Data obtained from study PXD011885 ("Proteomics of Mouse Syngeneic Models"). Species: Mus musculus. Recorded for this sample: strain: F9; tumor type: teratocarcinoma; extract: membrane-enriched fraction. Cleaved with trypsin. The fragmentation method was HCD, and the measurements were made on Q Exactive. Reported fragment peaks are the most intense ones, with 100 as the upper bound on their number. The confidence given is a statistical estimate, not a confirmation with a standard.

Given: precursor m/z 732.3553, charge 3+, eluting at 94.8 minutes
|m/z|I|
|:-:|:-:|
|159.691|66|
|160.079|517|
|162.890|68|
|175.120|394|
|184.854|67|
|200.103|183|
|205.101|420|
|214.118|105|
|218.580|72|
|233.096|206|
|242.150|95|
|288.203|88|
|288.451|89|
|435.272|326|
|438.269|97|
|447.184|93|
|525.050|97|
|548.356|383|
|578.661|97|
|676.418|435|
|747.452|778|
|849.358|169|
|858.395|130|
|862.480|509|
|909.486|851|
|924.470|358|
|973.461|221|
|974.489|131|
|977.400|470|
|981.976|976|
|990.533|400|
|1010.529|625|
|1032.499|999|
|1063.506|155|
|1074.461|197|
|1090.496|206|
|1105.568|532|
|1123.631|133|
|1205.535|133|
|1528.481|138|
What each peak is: 175.120 = y1 | 200.103 = internal-AQ | 205.101 = a2 | 233.096 = b2 | 242.150 = internal-QI | 288.203 = y2 | 435.272 = y3 | 548.356 = y4 | 676.418 = y5 | 747.452 = y6 | 862.480 = y7 | 924.470 = y15(2+) | 973.461 = y16-NH3(2+) | 977.400 = b8 | 981.976 = y16(2+) | 990.533 = y8 | 1032.499 = y17(2+) | 1090.496 = b9 | 1105.568 = y9
Top hit: MTDTERDQIDQDAQIFIR, probability 99%
PTMs: none; Elemental formula: C91H147N27O34S; Monoisotopic mass: 2194.0324 Da; Explained intensity: 66%; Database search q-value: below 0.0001; Source protein: Syntaxin-18 (Stx18, Q8VDS8); Protein positions: 88-105; Species: Mus musculus; Observed mass: 2194.044 Da; Stretches of unproven order: T4-Q8